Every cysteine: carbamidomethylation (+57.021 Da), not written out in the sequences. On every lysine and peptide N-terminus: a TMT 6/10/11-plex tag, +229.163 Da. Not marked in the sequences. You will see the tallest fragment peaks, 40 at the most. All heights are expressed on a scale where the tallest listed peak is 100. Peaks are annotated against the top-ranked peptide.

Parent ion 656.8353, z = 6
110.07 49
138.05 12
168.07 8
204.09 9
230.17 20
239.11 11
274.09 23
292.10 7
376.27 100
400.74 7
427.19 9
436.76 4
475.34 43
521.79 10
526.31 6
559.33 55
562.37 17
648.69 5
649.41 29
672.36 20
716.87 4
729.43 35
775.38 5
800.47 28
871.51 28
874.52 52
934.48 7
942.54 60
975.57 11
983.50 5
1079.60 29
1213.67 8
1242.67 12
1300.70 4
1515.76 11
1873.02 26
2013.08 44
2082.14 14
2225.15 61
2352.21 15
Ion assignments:
y1 +K: 376.27
y2 +V: 475.34
y3 +S: 562.37
y4 +S: 649.41
y6 +PQ: 874.52
y7 +T: 975.57
y9 +TH: 1213.67
y10 +S: 1300.70
b3 +TID: 559.33
b5 +LG: 729.43
b6 +A: 800.47
b7 +A: 871.51
b8 +A: 942.54
b9 +H: 1079.60
b10 +Y: 1242.67
b11^2 +T: 672.36
b13 +GD: 1515.76
b14 +K: 1873.02
b15^3 +A: 648.69
y17-H3PO4^2: 983.50
b16-H3PO4: 2013.08
b18-H3PO4: 2225.15
int(TH): 239.11
int(STHT): 427.19
immonium H: 110.07
intact tag: 230.17
ID: TIDLGAAAHYTGDKAS[Phospho]PDQNASTHTPQSSVK (confidence 0.98)
Chemical formula: C157[13C]12H271N43[15N]3O59P; Precursor error: +0.3 ppm; Share of listed intensity explained: 85%; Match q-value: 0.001; Source protein: Clathrin interactor 1 (CLINT1, Q14677); Location: 284-314; Organism: Homo sapiens; Order not fixed by the main ion series: T1-D3, L4-G5, G12-D13, S16-A21, T23-H24, P26-Q27

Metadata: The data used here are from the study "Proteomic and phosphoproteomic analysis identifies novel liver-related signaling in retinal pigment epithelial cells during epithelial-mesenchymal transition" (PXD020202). Taxonomy: Homo sapiens. Sample details: strain: hiPSC-derived retinal pigment epithelium (from IMR-90 fibroblast iPSCs); material: cells. Digestion of the proteins employed trypsin. Instrument | Q Exactive. Where isotope peaks gave a fragment's charge, it was converted to its singly charged m/z.